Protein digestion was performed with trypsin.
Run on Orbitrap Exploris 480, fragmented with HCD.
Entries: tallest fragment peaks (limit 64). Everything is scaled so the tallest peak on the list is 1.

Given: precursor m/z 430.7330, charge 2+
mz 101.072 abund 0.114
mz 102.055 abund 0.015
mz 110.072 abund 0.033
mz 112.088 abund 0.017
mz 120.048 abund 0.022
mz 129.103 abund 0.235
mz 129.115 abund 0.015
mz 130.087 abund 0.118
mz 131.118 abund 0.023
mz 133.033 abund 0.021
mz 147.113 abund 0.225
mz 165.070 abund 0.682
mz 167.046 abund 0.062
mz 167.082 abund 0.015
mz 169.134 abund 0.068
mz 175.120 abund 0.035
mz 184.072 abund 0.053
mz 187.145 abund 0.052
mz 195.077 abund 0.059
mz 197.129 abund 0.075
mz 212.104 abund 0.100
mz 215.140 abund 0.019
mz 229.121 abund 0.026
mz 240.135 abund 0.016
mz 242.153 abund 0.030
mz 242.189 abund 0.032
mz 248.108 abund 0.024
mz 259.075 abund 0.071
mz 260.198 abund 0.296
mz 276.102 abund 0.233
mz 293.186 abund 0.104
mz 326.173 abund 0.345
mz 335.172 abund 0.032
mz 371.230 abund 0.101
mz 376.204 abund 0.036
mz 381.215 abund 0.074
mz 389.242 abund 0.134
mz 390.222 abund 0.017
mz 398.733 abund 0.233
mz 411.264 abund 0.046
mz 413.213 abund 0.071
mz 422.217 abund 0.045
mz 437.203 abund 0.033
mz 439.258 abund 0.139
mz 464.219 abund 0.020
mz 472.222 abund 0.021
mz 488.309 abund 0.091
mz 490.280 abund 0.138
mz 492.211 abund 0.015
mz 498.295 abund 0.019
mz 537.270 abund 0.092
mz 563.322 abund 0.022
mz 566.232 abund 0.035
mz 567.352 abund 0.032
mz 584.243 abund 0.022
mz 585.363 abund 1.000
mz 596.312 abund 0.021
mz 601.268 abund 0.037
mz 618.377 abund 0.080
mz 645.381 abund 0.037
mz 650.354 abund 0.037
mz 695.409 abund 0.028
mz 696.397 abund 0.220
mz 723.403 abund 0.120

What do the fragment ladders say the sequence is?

For the precursor at m/z 430.7330 in charge state 2+, the neutral mass is 859.451 Da.

y series, read from the C-terminus, starting from water plus a proton (19.018):
y1 147.113: +128.095 = K
y2 260.198: +113.085 = L/I
y3 389.242: +129.044 = E
y4 488.309: +99.067 = V
y5 585.363: +97.054 = P
Mass difference, last y ion to MH+: 275.10 = a mass that would fit M(+15.99) + Q

With a proton (1.007) as the starting point, the b ladder from the N-terminus reads:
b2 276.102: +275.095 = a mass that would fit M(+15.99) + Q
b4 472.222: +196.120 = a mass that would fit P + V
b5 601.268: +129.046 = E
Whole peptide (MH+, less water) minus the last b ion: 241.18 = a mass that would fit K + L/I

Reading, N- to C-terminus: [275.095 Da]PVELK (unresolved stretches are given as masses). Each L may be isoleucine.

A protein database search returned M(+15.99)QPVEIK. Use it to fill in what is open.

The gap of 275.095 is M(+15.99)Q, calculated 275.094.
Its calculated mass is 859.447 Da, and the precursor gives 859.451.

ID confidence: confident, 99%
Peaks accounted for:
| m/z | ion |
|---|---|
| 147.113 | y1 |
| 260.198 | y2 |
| 389.242 | y3 |
| 488.309 | y4 |
| 585.363 | y5 |
| 293.186 | y5^2 |
| 276.102 | b2 |
| 472.222 | b4 |
| 601.268 | b5 |
| 129.103 | y1-H2O |
| 130.087 | y1-NH3 |
| 242.189 | y2-H2O |
| 371.230 | y3-H2O |
| 567.352 | y5-H2O |
| 695.409 | y6-H2O |
| 696.397 | y6-NH3 |
| 212.104 | b2-CH4SO |
| 259.075 | b2-NH3 |
| 537.270 | b5-CH4SO |
| 584.243 | b5-NH3 |
| 650.354 | b6-CH4SO |
| 120.048 | a1 |
| 248.108 | a2 |
| 398.733 | precursor-CH4SO^2 |
| 422.217 | precursor-NH3^2 |
| 169.134 | internal-PV-CO |
| 197.129 | internal-PV |
| 229.121 | internal-VE |
| 326.173 | internal-PVE |
| 439.258 | internal-PVEI |
| 101.072 | Q immonium |
| 102.055 | E immonium |